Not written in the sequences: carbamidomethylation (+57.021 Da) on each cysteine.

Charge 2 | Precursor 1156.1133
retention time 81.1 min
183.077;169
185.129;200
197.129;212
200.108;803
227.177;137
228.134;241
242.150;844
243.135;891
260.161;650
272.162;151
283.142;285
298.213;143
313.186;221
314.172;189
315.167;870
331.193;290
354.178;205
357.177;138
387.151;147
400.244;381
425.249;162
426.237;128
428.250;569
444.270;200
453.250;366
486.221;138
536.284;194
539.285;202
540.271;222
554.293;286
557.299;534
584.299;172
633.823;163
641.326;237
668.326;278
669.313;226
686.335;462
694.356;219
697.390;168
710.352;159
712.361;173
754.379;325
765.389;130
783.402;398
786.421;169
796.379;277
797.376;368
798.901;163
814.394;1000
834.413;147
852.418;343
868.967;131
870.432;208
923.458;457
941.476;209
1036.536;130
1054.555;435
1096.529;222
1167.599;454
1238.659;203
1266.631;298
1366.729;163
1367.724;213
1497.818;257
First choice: SLNIEEQPGQAVTSAASALLAQL
How sure: fairly high
Could also be: nothing close
Mods: none | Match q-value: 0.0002 | From protein: Glutathione-dependent peroxiredoxin (BAB1_0504, Q2YMI2) | Residues: 139-161 | Organism: Brucella abortus | Order not fixed by the main ion series: S1-N3, P8-Q10, A11-V12, T13-L20, Q22-L23
Assignments: {"185.13": "internal AL", "227.18": "internal LL", "228.13": "internal LN", "242.15": "y2-H2O", "243.14": "y2-NH3", "260.16": "y2", "272.16": "internal AVT", "283.14": "internal QPG", "298.21": "internal ALL", "313.19": "y3-H2O", "314.17": "y3-NH3", "315.17": "b3", "331.19": "y3", "354.18": "internal PGQA", "357.18": "internal NIE", "387.15": "internal EEQ", "428.25": "b4", "486.22": "internal NIEE", "539.29": "b5-H2O", "540.27": "b5-NH3", "554.29": "internal PGQAVT", "557.30": "b5", "668.33": "b6-H2O", "669.31": "b6-NH3", "686.34": "b6", "796.38": "b7-H2O", "797.38": "b7-NH3", "814.39": "b7", "1096.53": "b10", "1266.63": "b12", "1497.82": "y16"}

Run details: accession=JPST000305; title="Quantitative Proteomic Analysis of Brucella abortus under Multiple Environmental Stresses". Species: Brucella abortus. Recorded for this sample: strain: 104-M; material: cells. The digestion used trypsin. MS used: Q Exactive.